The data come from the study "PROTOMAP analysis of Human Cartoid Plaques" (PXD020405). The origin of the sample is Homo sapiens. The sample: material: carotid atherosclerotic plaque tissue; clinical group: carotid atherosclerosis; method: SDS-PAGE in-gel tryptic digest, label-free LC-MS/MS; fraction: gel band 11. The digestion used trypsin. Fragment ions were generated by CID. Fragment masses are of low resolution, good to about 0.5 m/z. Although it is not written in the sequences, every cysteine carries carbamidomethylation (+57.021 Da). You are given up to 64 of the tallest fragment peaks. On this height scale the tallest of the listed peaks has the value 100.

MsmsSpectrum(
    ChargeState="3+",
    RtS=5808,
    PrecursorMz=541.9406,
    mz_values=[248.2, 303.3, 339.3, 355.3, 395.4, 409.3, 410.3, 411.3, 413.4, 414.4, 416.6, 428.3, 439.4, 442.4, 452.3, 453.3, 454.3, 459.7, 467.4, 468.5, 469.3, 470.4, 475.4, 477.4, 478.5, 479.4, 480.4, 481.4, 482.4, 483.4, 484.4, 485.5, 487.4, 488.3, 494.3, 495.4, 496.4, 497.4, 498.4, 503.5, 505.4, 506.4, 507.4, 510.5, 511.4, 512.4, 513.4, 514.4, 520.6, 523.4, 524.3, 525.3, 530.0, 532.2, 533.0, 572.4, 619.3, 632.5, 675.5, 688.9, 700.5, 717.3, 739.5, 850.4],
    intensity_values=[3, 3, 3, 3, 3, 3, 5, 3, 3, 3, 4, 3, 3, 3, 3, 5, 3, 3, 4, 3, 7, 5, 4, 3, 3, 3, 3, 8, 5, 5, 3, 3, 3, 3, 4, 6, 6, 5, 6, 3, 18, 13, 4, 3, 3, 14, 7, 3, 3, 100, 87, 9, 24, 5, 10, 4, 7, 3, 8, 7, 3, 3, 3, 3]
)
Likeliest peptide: M(ox)MQLVSSGVENALTK (confidence 55%); MM(ox)QLVSSGVENALTK (confidence 30%)
Protein: Perilipin-2 (PLIN2, Q99541); Residues: 168-182
Explained peaks (best match): 248.2 (y2), 619.3 (b5), 675.5 (y6), 850.4 (b8)